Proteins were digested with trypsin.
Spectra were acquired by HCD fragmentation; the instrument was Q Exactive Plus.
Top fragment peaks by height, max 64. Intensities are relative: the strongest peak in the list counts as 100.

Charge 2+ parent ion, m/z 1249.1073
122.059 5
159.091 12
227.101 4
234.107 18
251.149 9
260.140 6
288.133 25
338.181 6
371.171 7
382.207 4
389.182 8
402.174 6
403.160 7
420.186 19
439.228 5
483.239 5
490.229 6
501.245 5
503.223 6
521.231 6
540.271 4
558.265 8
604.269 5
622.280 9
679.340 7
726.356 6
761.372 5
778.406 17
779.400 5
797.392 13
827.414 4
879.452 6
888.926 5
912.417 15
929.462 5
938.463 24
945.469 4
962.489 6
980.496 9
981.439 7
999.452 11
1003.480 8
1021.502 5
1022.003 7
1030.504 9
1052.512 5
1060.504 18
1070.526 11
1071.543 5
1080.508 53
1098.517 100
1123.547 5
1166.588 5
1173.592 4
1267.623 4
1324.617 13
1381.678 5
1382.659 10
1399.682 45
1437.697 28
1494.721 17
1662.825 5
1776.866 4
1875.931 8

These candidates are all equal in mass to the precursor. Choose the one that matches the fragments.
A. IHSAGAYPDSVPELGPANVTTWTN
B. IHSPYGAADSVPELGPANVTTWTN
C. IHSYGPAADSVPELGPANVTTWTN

Result: C, IHSYGPAADSVPELGPANVTTWTN.

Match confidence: high, 99%
Annotation:
b11: 1098.517
b11-H2O: 1080.508
y13: 1399.682
b14: 1437.697
internal TW: 288.133
b19++: 938.463
y3: 420.186
y2: 234.107
y10: 1060.504
b15: 1494.721
b9: 912.417
b13: 1324.617
b8: 797.392
imm. W: 159.091
a11: 1070.526
b10: 999.452
y13-NH3: 1382.659
b21-H2O++: 1030.504
b2: 251.149
y5: 622.280
internal TTW: 389.182
b5: 558.265
b19: 1875.931
y9: 1003.480
internal TTW-H2O: 371.171
y3-NH3: 403.160
b10-H2O: 981.439
y4-H2O: 503.223
internal TW-CO: 260.140
b7: 726.356
internal TTWT: 490.229
b3: 338.181
y3-H2O: 402.174
y4: 521.231
b18++: 888.926
b22-H2O++: 1123.547
b19-H2O++: 929.462
b4: 501.245
b4-H2O: 483.239
b17: 1662.825
y13-H2O: 1381.678
y5-H2O: 604.269
b18: 1776.866
y11: 1173.592
internal PE: 227.101
internal PANV: 382.207